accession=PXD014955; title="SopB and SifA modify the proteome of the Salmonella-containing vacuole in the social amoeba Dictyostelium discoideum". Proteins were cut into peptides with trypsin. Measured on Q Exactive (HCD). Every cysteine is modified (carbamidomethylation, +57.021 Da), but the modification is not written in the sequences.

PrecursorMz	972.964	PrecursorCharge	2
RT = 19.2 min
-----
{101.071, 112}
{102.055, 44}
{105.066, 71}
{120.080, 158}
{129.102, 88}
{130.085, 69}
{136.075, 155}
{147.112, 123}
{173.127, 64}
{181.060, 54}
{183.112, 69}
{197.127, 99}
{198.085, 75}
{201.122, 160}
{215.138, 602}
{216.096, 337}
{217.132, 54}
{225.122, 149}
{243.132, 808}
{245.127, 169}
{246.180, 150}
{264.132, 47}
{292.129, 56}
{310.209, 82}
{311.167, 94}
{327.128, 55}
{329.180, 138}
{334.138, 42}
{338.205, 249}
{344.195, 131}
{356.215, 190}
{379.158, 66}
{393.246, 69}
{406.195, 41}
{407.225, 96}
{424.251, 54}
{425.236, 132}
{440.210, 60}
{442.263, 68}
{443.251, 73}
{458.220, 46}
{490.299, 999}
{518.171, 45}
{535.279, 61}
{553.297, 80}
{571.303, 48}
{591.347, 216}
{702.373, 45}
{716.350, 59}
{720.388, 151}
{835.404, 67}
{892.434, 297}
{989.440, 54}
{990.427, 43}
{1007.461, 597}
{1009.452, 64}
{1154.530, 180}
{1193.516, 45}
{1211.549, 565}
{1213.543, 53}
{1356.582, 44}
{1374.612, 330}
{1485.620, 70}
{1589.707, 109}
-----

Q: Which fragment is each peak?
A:
m/z 147.112: y1
m/z 246.180: y2
m/z 393.246: y3
m/z 490.299: y4
m/z 591.347: y5
m/z 720.388: y6
m/z 892.434: y8
m/z 1007.461: y9
m/z 1154.530: y10
m/z 1211.549: y11
m/z 1374.612: y12
m/z 1589.707: y14
m/z 243.132: b2
m/z 356.215: b3
m/z 443.251: b4
m/z 571.303: b5
m/z 129.102: y1-18
m/z 130.085: y1-17
m/z 702.373: y6-18
m/z 990.427: y9-17
m/z 225.122: b2-18
m/z 338.205: b3-18
m/z 425.236: b4-18
m/z 553.297: b5-18
m/z 716.350: b6-18
m/z 102.055: a1
m/z 215.138: a2
m/z 173.127: internal-LS-28
m/z 183.112: internal-LS-18
m/z 198.085: internal-SQ-18
m/z 201.122: internal-LS
m/z 216.096: internal-SQ
m/z 217.132: internal-PF-28
m/z 245.127: internal-PF
m/z 264.132: internal-QY-28
m/z 292.129: internal-QY
m/z 311.167: internal-LSQ-18
m/z 329.180: internal-LSQ
m/z 344.195: internal-PFV
m/z 379.158: internal-SQY
m/z 442.263: internal-LLSQ
m/z 101.071: immonium Q
m/z 120.080: immonium F
m/z 136.075: immonium Y

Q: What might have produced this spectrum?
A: ELLSQYGFN[Deamidated]GDETPFVK [99%]

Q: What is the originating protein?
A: Elongation factor Tu, mitochondrial (tufm, Q54HB2, Dictyostelium discoideum), residues 181 to 197.